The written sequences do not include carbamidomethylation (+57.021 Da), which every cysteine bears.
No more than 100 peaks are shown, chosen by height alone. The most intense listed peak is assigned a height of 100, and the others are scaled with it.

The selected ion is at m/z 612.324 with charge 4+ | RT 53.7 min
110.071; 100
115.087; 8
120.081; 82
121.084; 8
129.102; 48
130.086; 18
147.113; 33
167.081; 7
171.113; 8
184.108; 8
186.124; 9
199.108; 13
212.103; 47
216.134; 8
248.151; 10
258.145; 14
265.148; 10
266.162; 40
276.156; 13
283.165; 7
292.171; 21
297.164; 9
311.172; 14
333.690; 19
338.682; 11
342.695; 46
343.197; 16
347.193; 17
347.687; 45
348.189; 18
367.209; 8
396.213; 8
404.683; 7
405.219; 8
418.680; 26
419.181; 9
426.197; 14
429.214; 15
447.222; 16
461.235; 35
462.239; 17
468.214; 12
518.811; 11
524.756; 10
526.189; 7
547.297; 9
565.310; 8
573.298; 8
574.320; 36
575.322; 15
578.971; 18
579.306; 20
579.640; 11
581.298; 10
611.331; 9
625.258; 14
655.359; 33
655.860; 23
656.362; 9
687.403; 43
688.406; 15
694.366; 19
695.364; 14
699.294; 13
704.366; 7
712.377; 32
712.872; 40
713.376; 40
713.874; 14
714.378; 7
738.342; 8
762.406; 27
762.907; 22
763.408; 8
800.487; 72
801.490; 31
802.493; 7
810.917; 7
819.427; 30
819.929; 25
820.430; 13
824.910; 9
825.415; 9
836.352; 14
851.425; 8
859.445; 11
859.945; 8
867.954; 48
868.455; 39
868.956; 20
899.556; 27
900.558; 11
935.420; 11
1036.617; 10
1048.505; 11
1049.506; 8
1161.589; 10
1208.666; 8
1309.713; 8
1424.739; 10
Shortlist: {"HKPTFTPNVDTGDHVIIINAEK": "high"}
PTMs: none; Explained intensity: 78%; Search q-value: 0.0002; Precursor neutral mass: 2445.267 Da; Order not fixed by the main ion series: H1-K2, P3-T6, G12-D13
Peak identities: 110.071 imm H | 120.081 imm F | 121.084 imm F M+1 | 129.102 y1-H2O | 130.086 y1-NH3 | 147.113 y1 | 171.113 int(PT-CO) | 184.108 int(PN-CO) | 199.108 int(PT) | 212.103 int(PN) | 248.151 b2-H2O | 258.145 y2-H2O | 266.162 b2 | 276.156 y2 | 297.164 b5-H2O++ | 311.172 int(PNV) | 347.193 y3 | 347.687 b6-H2O++ | 348.189 b6-H2O++ M+1 | 396.213 b7-H2O++ | 405.219 b7++ | 426.197 int(PNVD) | 447.222 int(PTFT) | 461.235 y4 | 462.239 y4 M+1 | 518.811 y9++ | 574.320 y5 | 575.322 y5 M+1 | 578.971 y16+++ | 579.306 y16+++ M+1 | 579.640 y16+++ M+2 | 655.359 y12++ | 655.860 y12++ M+1 | 656.362 y12++ M+2 | 687.403 y6 | 688.406 y6 M+1 | 694.366 b6-H2O | 695.364 b6-H2O M+1 | 712.377 b6 | 712.872 y13++ | 713.376 y13++ M+1 | 713.874 y13++ M+2 | 714.378 y13++ M+3 | 762.406 y14++ | 762.907 y14++ M+1 | 763.408 y14++ M+2 | 800.487 y7 | 801.490 y7 M+1 | 802.493 y7 M+2 | 810.917 y15-NH3++ | 819.427 y15++ | 819.929 y15++ M+1 | 820.430 y15++ M+2 | 859.445 y16-NH3++ | 859.945 y16-NH3++ M+1 | 867.954 y16++ | 868.455 y16++ M+1 | 868.956 y16++ M+2 | 899.556 y8 | 900.558 y8 M+1 | 1036.617 y9 | 1208.666 y11 | 1309.713 y12 | 1424.739 y13

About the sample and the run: Proteins were subjected to digestion with trypsin. Acquisition: HCD on Orbitrap Exploris 480.